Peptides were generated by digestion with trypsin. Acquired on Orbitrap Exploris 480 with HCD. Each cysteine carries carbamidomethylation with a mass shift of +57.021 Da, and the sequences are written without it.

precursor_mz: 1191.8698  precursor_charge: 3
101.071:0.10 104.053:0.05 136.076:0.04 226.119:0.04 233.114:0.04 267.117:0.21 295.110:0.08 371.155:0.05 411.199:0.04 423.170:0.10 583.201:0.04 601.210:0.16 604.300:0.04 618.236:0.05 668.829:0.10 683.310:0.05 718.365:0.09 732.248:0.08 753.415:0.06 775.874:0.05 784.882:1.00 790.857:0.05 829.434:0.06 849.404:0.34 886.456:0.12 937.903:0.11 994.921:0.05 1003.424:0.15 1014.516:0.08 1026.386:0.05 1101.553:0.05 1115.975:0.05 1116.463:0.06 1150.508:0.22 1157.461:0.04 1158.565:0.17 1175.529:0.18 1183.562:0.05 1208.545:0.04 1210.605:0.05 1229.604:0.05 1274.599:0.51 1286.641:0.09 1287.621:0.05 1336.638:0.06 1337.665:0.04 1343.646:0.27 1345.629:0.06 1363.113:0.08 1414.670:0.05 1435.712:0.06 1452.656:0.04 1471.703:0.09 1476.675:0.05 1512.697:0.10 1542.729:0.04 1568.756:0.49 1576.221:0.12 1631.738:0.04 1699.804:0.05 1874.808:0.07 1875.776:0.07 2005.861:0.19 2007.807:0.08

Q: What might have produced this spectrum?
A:
- MYQGAAARPGGDVPTGDDDMPGAGGAGSGAGPKIEEVD [0.99]

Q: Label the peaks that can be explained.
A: 101.071 imm Q | 104.053 imm M | 136.076 imm Y | 226.119 int PGA | 233.114 y2+ | 267.117 a2+ | 295.110 b2+ | 371.155 int PTGD | 411.199 int PGAGGA | 423.170 b3+ | 601.210 int PTGDDD | 775.874 y18-H2O++ | 784.882 y18++ | 829.434 y7+ | 849.404 b8+ | 886.456 y8+ | 937.903 b19++ | 994.921 b20-NH3++ | 1003.424 b20++ | 1014.516 y10+ | 1101.553 y11+ | 1115.975 b23++ | 1150.508 y25++ | 1158.565 y12+ | 1175.529 b12+ | 1229.604 y13+ | 1274.599 b13+ | 1286.641 y14+ | 1343.646 y15+ | 1363.113 y30++ | 1414.670 y16+ | 1471.703 y17+ | 1476.675 y32++ | 1512.697 b16-NH3+ | 1568.756 y18+ | 1576.221 y35++ | 1631.738 y36-NH3++ | 1699.804 y19+ | 1874.808 b19+ | 2005.861 b20+

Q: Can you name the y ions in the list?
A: y2, y7, y8, y10, y11, y12, y13, y14, y15, y16, y17, y18, y19, y25, y30, y32 and y35.